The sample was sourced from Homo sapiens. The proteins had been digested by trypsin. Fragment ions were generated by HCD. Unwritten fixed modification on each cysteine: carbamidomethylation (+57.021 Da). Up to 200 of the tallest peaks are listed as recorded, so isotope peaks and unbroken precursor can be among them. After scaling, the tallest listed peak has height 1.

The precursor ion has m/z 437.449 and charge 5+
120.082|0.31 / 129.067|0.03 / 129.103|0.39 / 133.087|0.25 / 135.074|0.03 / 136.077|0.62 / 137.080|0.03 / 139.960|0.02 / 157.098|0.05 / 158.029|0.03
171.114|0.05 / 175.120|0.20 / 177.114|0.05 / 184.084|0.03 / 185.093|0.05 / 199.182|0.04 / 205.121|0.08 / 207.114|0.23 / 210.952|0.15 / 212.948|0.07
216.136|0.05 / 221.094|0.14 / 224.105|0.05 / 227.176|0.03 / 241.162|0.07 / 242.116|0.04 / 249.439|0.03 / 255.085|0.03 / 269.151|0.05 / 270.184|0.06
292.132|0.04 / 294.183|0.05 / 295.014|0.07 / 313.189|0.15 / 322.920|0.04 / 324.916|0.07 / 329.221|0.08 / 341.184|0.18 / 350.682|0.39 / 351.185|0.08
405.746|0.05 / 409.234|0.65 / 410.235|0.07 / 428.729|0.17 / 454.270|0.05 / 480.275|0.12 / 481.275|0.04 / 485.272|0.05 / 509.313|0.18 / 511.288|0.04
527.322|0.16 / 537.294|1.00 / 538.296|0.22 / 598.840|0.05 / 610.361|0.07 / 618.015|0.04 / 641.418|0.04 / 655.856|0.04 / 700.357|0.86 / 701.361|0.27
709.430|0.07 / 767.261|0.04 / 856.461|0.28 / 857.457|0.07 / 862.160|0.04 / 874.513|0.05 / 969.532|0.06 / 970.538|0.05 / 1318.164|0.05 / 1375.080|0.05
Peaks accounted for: F immonium = 120.082, int. GA = 129.067, int. GV-CO = 129.103, Y immonium = 136.077, Y immonium iso1 = 137.080, int. GV = 157.098, int. IG = 171.114, y1 = 175.120, int. PS = 185.093, y3(2+) = 205.121, b2 = 216.136, int. YG = 221.094, int. PSG-H2O = 224.105, int. PSG = 242.116, y5(2+) = 269.151, int. GVI = 270.184, int. YGA = 292.132, b3 = 329.221, int. PSGV = 341.184, y6(2+) = 350.682, y6(2+) iso1 = 351.185, y3 = 409.234, y3 iso1 = 410.235, y8(2+) = 428.729, int. PSGVI = 454.270, y4 = 480.275, y4 iso1 = 481.275, y9(2+) = 485.272, b5-H2O = 509.313, b5 = 527.322, y5 = 537.294, y5 iso1 = 538.296, b12-H2O(2+) = 598.840, y6 = 700.357, y6 iso1 = 701.361, b7-H2O = 709.430, y8 = 856.461, y8 iso1 = 857.457, b8 = 874.513, y9 = 969.532, y9 iso1 = 970.538
Proposed peptide: SKLPTLSFPSGVIGVYGAPHR (99%)
Mods: none; Molecular formula: C101H159N27O27; Calculated mass: 2182.1899 Da; Explained intensity: 80%; From protein: Doublecortin domain-containing protein 2B (DCDC2B, A2VCK2); Species: Homo sapiens; Residues whose order the peaks leave open: S1-K2, P4-T5, L6-F8, P9-V12, G14-V15, P19-H20